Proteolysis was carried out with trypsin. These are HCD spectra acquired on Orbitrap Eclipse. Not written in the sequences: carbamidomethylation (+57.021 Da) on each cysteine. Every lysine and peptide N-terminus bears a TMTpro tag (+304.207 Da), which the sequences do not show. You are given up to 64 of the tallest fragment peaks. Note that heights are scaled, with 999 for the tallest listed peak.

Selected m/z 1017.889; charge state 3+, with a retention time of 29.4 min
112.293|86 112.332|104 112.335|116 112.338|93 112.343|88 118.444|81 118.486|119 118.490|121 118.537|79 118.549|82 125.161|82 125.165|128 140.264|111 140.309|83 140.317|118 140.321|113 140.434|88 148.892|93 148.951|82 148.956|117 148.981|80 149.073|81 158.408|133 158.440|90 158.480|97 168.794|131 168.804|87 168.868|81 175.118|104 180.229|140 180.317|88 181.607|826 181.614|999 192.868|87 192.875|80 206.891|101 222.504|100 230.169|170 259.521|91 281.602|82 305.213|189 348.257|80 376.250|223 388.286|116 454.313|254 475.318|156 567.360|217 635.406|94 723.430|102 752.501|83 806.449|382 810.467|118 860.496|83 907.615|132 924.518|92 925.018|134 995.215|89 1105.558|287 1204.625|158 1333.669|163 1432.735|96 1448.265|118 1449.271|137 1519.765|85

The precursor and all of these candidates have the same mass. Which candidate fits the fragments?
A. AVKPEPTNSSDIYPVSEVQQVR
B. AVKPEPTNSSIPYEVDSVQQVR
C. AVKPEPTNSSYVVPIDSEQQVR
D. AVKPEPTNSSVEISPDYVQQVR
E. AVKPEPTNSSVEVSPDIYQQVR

Final answer: E, AVKPEPTNSSVEVSPDIYQQVR. For the b and y ions, the match counts are 12 for A, 10 for B, 10 for C, 13 for D and 15 for E.

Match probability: 0.99
Peak annotations: 175.118 = y1, 806.449 = y6, 1105.558 = y9, 1204.625 = y10, 1333.669 = y11, 1432.735 = y12, 1519.765 = y13, 376.250 = b1, 475.318 = b2, 907.615 = b3, 454.313 = b3^2, 567.360 = b5^2, 723.430 = b8^2, 810.467 = b10^2, 924.518 = b12^2, 348.257 = a1, 305.213 = intact tag, 925.018 = b12^2 M+1